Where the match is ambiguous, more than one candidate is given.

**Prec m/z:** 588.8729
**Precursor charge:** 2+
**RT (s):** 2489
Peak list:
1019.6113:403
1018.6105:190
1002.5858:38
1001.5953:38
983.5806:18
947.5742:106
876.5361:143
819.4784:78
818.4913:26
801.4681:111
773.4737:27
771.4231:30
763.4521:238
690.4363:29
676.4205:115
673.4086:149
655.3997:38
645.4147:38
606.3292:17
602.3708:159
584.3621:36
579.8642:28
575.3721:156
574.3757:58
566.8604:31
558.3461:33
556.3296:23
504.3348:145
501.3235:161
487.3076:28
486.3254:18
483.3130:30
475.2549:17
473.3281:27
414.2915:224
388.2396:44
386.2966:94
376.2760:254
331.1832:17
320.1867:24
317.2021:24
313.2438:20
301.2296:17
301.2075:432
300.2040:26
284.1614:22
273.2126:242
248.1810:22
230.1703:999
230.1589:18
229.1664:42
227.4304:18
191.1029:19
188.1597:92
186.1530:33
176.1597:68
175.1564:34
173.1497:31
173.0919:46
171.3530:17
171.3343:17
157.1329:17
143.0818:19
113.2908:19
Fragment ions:
mz,ion
376.2760,y1 +K[TMT6plex]
504.3348,y2 +Q
575.3721,y3 +A
676.4205,y4 +T
763.4521,y5 +S
876.5361,y6 +L
301.2075,b1 +[TMT6plex]-A
414.2915,b2 +L
501.3235,b3 +S
602.3708,b4 +T
673.4086,b5 +A
801.4681,b6 +Q
486.3254,y2-H2O
487.3076,y2-NH3
558.3461,y3-NH3
483.3130,b3-H2O
584.3621,b4-H2O
655.3997,b5-H2O
273.2126,a1
386.2966,a2
473.3281,a3
574.3757,a4
645.4147,a5
773.4737,a6
579.8642,precursor-H2O²⁺
173.0919,int(TA)
230.1703,intact tag
Leading candidate: [TMT6plex]-ALSTAQK[TMT6plex]
Confidence in the match: 0.99
Formula: C46[13C]8H95N11[15N]2O15; Theoretical neutral mass: 1175.7280 Da; Error: +2.8 ppm; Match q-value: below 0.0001; Protein match: Golgin subfamily A member 4 (GOLGA4, Q13439); Position in protein: 419-425; Taxon: Homo sapiens; Measured neutral mass: 1175.731 Da; Stretches of unproven order: none

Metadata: The sample derives from Homo sapiens. The sample: strain: HUDEP2; material: cells; mixed conditions: wild type and HBB knockout. Protease used: trypsin. The instrument was LTQ Orbitrap, and the fragmentation method was HCD.